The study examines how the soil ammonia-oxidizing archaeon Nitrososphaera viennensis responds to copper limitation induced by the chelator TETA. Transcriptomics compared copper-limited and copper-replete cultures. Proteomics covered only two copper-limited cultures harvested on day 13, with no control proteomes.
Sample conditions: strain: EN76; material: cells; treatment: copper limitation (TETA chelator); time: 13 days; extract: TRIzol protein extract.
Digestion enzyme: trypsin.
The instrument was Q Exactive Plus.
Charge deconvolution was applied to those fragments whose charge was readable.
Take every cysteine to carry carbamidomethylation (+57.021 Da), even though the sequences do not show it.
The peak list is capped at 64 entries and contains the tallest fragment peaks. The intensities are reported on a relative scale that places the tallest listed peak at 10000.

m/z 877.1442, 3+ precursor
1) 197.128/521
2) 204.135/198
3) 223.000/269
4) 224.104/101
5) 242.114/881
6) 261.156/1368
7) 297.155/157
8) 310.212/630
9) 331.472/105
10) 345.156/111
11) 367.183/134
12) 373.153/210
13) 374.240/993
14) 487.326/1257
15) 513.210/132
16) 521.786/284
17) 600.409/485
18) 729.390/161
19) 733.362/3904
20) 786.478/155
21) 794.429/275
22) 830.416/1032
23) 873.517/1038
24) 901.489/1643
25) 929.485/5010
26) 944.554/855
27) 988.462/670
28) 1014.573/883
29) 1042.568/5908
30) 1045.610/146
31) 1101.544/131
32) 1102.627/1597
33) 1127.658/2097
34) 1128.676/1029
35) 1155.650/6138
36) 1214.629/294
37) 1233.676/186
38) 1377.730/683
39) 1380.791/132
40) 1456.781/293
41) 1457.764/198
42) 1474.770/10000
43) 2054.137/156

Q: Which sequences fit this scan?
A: YRDLGQPVIIPGSMGTASWILLGGK - secure

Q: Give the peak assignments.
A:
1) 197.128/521 [internal-PV]
2) 204.135/198 [y2+]
3) 223.000/269 [?]
4) 224.104/101 [internal-PGS-H2O]
5) 242.114/881 [internal-PGS]
6) 261.156/1368 [y3+]
7) 297.155/157 [?]
8) 310.212/630 [internal-PVI]
9) 331.472/105 [?]
10) 345.156/111 [internal-ASW]
11) 367.183/134 [b6++]
12) 373.153/210 [internal-PGSM]
13) 374.240/993 [y4+]
14) 487.326/1257 [y5+]
15) 513.210/132 [?]
16) 521.786/284 [b9++]
17) 600.409/485 [y6+]
18) 729.390/161 [?]
19) 733.362/3904 [b6+]
20) 786.478/155 [y7+]
21) 794.429/275 [y16++]
22) 830.416/1032 [b7+]
23) 873.517/1038 [y8+]
24) 901.489/1643 [a8+]
25) 929.485/5010 [b8+]
26) 944.554/855 [y9+]
27) 988.462/670 [?]
28) 1014.573/883 [a9+]
29) 1042.568/5908 [b9+]
30) 1045.610/146 [y10+]
31) 1101.544/131 [?]
32) 1102.627/1597 [y11+]
33) 1127.658/2097 [a10+]
34) 1128.676/1029 [?]
35) 1155.650/6138 [b10+]
36) 1214.629/294 [?]
37) 1233.676/186 [y12+]
38) 1377.730/683 [y14+]
39) 1380.791/132 [?]
40) 1456.781/293 [y15-H2O+]
41) 1457.764/198 [y15-NH3+]
42) 1474.770/10000 [y15+]
43) 2054.137/156 [?]